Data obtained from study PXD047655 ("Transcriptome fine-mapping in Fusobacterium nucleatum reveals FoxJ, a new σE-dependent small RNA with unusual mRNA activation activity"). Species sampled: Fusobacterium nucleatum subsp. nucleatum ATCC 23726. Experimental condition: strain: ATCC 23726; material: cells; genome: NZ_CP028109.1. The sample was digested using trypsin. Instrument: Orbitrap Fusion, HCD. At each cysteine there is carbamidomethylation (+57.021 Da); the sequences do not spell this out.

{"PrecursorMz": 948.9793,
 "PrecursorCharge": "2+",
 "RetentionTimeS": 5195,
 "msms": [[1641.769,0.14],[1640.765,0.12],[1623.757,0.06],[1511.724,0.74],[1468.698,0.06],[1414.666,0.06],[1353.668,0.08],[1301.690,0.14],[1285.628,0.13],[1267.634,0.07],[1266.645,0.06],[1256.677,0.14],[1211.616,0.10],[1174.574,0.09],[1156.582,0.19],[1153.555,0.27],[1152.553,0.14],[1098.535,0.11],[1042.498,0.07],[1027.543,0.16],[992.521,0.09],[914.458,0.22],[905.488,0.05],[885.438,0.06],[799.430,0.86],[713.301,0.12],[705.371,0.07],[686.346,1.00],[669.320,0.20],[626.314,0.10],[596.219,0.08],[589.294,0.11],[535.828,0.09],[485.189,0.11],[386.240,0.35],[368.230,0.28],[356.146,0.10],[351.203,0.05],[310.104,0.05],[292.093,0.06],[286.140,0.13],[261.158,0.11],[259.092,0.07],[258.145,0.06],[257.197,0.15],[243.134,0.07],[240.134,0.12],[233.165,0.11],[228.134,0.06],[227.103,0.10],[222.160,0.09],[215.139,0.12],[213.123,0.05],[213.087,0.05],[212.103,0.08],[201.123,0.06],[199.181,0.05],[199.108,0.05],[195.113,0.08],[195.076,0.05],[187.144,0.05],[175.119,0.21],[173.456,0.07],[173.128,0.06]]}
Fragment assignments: 686.346 = y5, 799.430 = y6, 1511.724 = y12, 386.240 = b3, 368.230 = b3-H2O, 914.458 = y7, 175.119 = y1, 669.320 = y5-NH3, 1156.582 = y9, 1027.543 = y8, 257.197 = b2, 1641.769 = y13 13C, 1285.628 = y10, 240.134 = KE-H2O internal, 215.139 = EI-CO internal, 1640.765 = y13, 713.301 = PEEEID internal, 485.189 = EPEE internal, 1098.535 = b9, 589.294 = y4, 227.103 = EP internal, 356.146 = EPE internal, 1211.616 = b10, 195.113 = PP internal, 243.134 = EI internal, 259.092 = EE internal, 1414.666 = y11, 258.145 = KE internal, 199.108 = EP-CO internal
Possible identities: {"KKEPEEEIDIPPWMR": 0.99}
Modified residues: none
Precursor mass error: -0.6 ppm
Share of listed intensity explained: 68%
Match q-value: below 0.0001
From protein: Cell division protein FtsZ (ftsZ, D5RBA6)
Protein positions: 342-356
Species: Fusobacterium nucleatum
Measured neutral mass: 1895.944 Da
Residues the ladder does not order: P12-M14
Another precursor seems to contribute: NPDTDSICSSITMANLR/2 at m/z 947.94, with 212.103 = b2, 705.371 = y6, 905.488 = y8, 992.521 = y9, 1152.553 = y10